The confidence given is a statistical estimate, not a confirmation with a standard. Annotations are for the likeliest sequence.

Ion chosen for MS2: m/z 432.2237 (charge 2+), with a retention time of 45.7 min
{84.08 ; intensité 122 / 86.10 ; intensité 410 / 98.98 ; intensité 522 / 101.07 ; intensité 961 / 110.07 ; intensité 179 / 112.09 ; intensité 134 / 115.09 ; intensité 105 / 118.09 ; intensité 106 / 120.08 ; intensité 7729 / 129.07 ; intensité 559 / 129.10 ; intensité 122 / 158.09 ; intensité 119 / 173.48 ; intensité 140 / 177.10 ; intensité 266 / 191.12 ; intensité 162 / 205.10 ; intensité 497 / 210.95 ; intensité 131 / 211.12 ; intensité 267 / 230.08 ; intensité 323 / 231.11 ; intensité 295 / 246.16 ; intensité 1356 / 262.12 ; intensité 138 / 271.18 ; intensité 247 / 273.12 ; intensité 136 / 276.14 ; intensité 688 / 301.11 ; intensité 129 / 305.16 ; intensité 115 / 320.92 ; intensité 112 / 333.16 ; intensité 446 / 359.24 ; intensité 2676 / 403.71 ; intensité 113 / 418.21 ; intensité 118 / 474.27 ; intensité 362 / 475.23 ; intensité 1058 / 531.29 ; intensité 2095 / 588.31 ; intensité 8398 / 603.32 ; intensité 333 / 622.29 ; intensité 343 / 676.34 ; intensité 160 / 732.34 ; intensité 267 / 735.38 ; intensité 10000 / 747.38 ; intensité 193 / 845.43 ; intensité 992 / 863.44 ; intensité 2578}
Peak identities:
86.10: imm L/I
101.07: a2
112.09: imm R-NH3
120.08: imm F
129.07: b2
177.10: FG-CO internal
205.10: FG internal
230.08: GGD internal
262.12: FGG internal
271.18: y2-NH3
276.14: b3
301.11: GGDA internal
305.16: a4
333.16: b4
359.24: y3
403.71: y8++
474.27: y4
531.29: y5
588.31: y6
732.34: b8
735.38: y7
863.44: prec
Best candidate: GAFGGDARL (confidence 99%)
Chemical formula: C37H58N12O12
Monoisotopic mass: 862.4297 Da
Bonds covered: 7 of 8
From protein: Poly(ADP-ribose) glycohydrolase (PARG, Q86W56)
Location: 873-881
Taxon: Homo sapiens
Neutral mass: 862.433 Da
Order not shown by the fragments: A7-R8

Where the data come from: Species of origin: Homo sapiens. Recorded for this sample: run type: fraction series; strain: SK-N-MC expressing HLA-A*02:01; material: cells; health: Ewing sarcoma; treatment: untreated; extract: HLA class I peptides (bb7.2 immunoprecipitation); fraction: 7. The analysis was done without digesting the sample with a protease. The mass spectrometer used for acquisition was Orbitrap Fusion.